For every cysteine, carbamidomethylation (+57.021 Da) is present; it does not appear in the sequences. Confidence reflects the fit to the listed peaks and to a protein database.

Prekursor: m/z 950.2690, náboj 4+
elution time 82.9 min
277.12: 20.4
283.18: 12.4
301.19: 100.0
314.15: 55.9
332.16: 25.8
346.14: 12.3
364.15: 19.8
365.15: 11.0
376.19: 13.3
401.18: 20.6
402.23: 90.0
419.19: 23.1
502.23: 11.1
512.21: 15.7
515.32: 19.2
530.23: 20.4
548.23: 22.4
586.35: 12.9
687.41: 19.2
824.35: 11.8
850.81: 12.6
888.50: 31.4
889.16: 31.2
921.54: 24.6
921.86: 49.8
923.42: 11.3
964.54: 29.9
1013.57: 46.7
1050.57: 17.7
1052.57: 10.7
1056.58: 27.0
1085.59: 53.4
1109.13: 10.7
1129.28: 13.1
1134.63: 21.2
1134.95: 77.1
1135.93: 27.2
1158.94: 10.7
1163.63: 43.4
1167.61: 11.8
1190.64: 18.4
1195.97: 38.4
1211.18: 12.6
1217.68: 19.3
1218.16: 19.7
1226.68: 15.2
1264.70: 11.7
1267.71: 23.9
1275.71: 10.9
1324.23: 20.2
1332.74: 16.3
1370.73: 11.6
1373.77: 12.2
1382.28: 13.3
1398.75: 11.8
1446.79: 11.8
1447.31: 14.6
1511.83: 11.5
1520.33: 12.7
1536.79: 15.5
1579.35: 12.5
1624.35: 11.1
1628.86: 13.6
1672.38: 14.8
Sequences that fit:
#1 IVPSFSEFEVLVSMLTRSAVGQRLTSYITALTGPK - 0.98
Mods: none
Cleavages seen: 18 of 34
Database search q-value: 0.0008
Source protein: Lactate utilization protein B (lutB, O07021)
Residues: 245-279
Organism: Bacillus subtilis
What each peak is:
277.12: 20.4 (int(EF))
283.18: 12.4 (y3-H2O)
301.19: 100.0 (y3)
314.15: 55.9 (int(PSF-H2O))
332.16: 25.8 (int(PSF))
346.14: 12.3 (int(FSE-H2O))
364.15: 19.8 (int(FSE))
365.15: 11.0 (unassigned)
376.19: 13.3 (int(FEV))
401.18: 20.6 (unassigned)
402.23: 90.0 (y4)
419.19: 23.1 (int(PSFS))
502.23: 11.1 (unassigned)
512.21: 15.7 (unassigned)
515.32: 19.2 (y5)
530.23: 20.4 (unassigned)
548.23: 22.4 (int(PSFSE))
586.35: 12.9 (y6)
687.41: 19.2 (y7)
824.35: 11.8 (unassigned)
850.81: 12.6 (y24(3+))
888.50: 31.4 (y17(2+))
889.16: 31.2 (unassigned)
921.54: 24.6 (y26(3+))
921.86: 49.8 (unassigned)
923.42: 11.3 (unassigned)
964.54: 29.9 (y27(3+))
1013.57: 46.7 (y28(3+))
1050.57: 17.7 (y10)
1052.57: 10.7 (unassigned)
1056.58: 27.0 (y29(3+))
1085.59: 53.4 (y30(3+))
1109.13: 10.7 (unassigned)
1129.28: 13.1 (unassigned)
1134.63: 21.2 (y31(3+))
1134.95: 77.1 (unassigned)
1135.93: 27.2 (unassigned)
1158.94: 10.7 (unassigned)
1163.63: 43.4 (y32(3+))
1167.61: 11.8 (unassigned)
1190.64: 18.4 (unassigned)
1195.97: 38.4 (y33(3+))
1211.18: 12.6 (unassigned)
1217.68: 19.3 (y23-NH3(2+))
1218.16: 19.7 (unassigned)
1226.68: 15.2 (unassigned)
1264.70: 11.7 (y12)
1267.71: 23.9 (unassigned)
1275.71: 10.9 (y24(2+))
1324.23: 20.2 (b24(2+))
1332.74: 16.3 (unassigned)
1370.73: 11.6 (unassigned)
1373.77: 12.2 (unassigned)
1382.28: 13.3 (unassigned)
1398.75: 11.8 (unassigned)
1446.79: 11.8 (unassigned)
1447.31: 14.6 (unassigned)
1511.83: 11.5 (unassigned)
1520.33: 12.7 (unassigned)
1536.79: 15.5 (unassigned)
1579.35: 12.5 (unassigned)
1624.35: 11.1 (unassigned)
1628.86: 13.6 (unassigned)
1672.38: 14.8 (unassigned)

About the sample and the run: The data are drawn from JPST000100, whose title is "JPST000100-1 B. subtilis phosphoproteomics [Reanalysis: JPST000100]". Species of origin: Bacillus subtilis. Sample details: extract: phosphopeptide enrichment. Digest: trypsin. MS used: TripleTOF 5600.